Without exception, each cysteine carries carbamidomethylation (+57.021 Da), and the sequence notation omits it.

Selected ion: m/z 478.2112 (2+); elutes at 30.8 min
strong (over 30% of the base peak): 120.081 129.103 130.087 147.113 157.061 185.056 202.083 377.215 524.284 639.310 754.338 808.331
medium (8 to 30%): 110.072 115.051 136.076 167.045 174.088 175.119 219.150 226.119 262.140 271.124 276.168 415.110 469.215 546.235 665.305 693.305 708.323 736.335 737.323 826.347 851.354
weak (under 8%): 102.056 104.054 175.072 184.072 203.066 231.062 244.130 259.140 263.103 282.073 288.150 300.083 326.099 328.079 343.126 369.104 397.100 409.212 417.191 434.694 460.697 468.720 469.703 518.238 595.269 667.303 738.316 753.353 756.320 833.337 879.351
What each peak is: y1 +R at 175.12, y2 +T at 276.17, y3 +T at 377.22, y4 +F at 524.28, y5 +D at 639.31, y6 +N(+0.98) at 754.34, y7++ +N at 434.69, b2 +SN at 202.08, y2-NH3 at 259.14, y7-NH3 at 851.35, b2-H2O at 184.07, b2-NH3 at 185.06, b3-NH3 at 300.08, b4-NH3 at 415.11, a2 at 174.09, internal N(+0.98)D-CO at 203.07, internal N(+0.98)D at 231.06, internal DF at 263.10, immonium F at 120.08
Matches:
  SNN(+0.98)DFTTR (prob. 98%)
Formula: C38H58N12O17
Intensity explained: 48%
Cleavages seen: 7 of 7
Organism: Homo sapiens

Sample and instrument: This one is from Homo sapiens. The sample: material: colorectal tissue, microdissected cells (FFPE); clinical group: normal mucosa. The digest was prepared with trypsin. The fragments were produced by HCD.